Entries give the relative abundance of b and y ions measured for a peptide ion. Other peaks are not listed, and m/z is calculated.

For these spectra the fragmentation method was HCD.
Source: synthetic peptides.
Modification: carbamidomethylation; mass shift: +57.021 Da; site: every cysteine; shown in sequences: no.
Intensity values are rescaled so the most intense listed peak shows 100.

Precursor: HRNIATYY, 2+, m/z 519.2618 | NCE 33
182.081, 70.8 [y1+]
261.151, 21.9 [b4++]
294.167, 11.0 [b2+]
296.669, 57.3 [b5++]
345.145, 51.2 [y2+]
347.193, 78.0 [b6++]
408.210, 12.2 [b3+]
428.725, 19.5 [b7++]
446.192, 1.2 [y3+]
521.294, 25.6 [b4+]
592.331, 70.8 [b5+]
693.379, 100.0 [b6+]
856.442, 35.4 [b7+]
900.457, 6.1 [y7+]

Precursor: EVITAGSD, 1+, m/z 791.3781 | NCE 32
134.045, 8.0 [y1+]
221.077, 19.0 [y2+]
229.118, 100.0 [b2+]
278.098, 33.0 [y3+]
342.202, 33.0 [b3+]
349.135, 11.0 [y4+]
443.250, 23.0 [b4+]
450.183, 36.0 [y5+]
514.287, 4.0 [b5+]
563.267, 6.0 [y6+]
571.309, 5.0 [b6+]

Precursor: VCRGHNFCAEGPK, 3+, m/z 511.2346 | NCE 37
147.113, 16.0 [y1+]
244.166, 47.0 [y2+]
260.106, 5.0 [b2+]
301.187, 100.0 [y3+]
305.648, 42.0 [b5++]
362.669, 74.0 [b6++]
404.687, 4.0 [y7++]
416.207, 11.0 [b3+]
430.230, 20.0 [y4+]
436.203, 41.0 [b7++]
461.708, 1.0 [y8++]
473.229, 10.0 [b4+]
501.267, 43.0 [y5+]
516.219, 29.0 [b8++]
530.237, 2.0 [y9++]
551.737, 15.0 [b9++]
610.288, 57.0 [b5+]
616.258, 6.0 [b10++]
636.799, 5.0 [y11++]
644.769, 7.0 [b11++]
661.297, 58.0 [y6+]
716.814, 28.0 [y12++]
724.331, 20.0 [b6+]
808.366, 28.0 [y7+]
871.399, 9.0 [b7+]
922.409, 14.0 [y8+]
1031.430, 1.0 [b8+]
1116.489, 2.0 [y10+]

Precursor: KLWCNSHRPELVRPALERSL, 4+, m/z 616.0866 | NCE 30
110.071, 1.1 [Imm-H]
132.102, 3.3 [y1+]
219.134, 1.1 [y2+]
242.186, 4.4 [b2+]
375.235, 1.1 [y3+]
393.229, 1.1 [y7++]
428.266, 2.2 [b3+]
512.639, 1.1 [y13+++]
541.769, 1.1 [b8++]
559.632, 4.4 [b13+++]
577.356, 4.4 [y10++]
587.336, 2.2 [y15+++]
615.662, 8.9 [b15+++]
625.350, 5.6 [y16+++]
678.694, 20.0 [y17+++]
690.404, 6.7 [y12++]
740.720, 100.0 [y18+++]
748.404, 1.1 [b18+++]
778.415, 57.8 [y19+++]
785.452, 5.6 [y7+]

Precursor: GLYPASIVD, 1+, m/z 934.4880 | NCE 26
233.113, 5.0 [y2+]
334.176, 9.0 [b3+]
431.229, 7.0 [b4+]
433.229, 4.0 [y4+]
502.266, 9.0 [b5+]
589.298, 17.0 [b6+]
601.319, 100.0 [y6+]
702.382, 25.0 [b7+]
764.383, 20.0 [y7+]
801.451, 11.0 [b8+]

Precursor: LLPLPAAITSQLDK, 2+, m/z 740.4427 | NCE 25
227.175, 11.0 [b2+]
324.228, 11.0 [b3+]
437.312, 6.0 [b4+]
522.290, 55.0 [y10++]
578.832, 3.0 [y11++]
590.314, 2.0 [y5+]
627.359, 100.0 [y12++]
683.901, 5.0 [y13++]
691.362, 4.0 [y6+]
804.446, 3.0 [y7+]
875.483, 3.0 [y8+]
946.520, 2.0 [y9+]
1043.573, 70.0 [y10+]
1156.657, 3.0 [y11+]
1253.710, 24.0 [y12+]

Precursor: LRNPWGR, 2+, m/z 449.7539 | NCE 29
175.119, 41.0 [y1+]
232.140, 11.0 [y2+]
258.140, 5.0 [y4++]
270.192, 27.0 [b2+]
315.161, 4.0 [y5++]
362.698, 3.0 [b6++]
384.235, 33.0 [b3+]
393.212, 14.0 [y6++]
418.220, 8.0 [y3+]
481.288, 3.0 [b4+]
515.273, 88.0 [y4+]
629.315, 100.0 [y5+]
667.367, 29.0 [b5+]
724.389, 33.0 [b6+]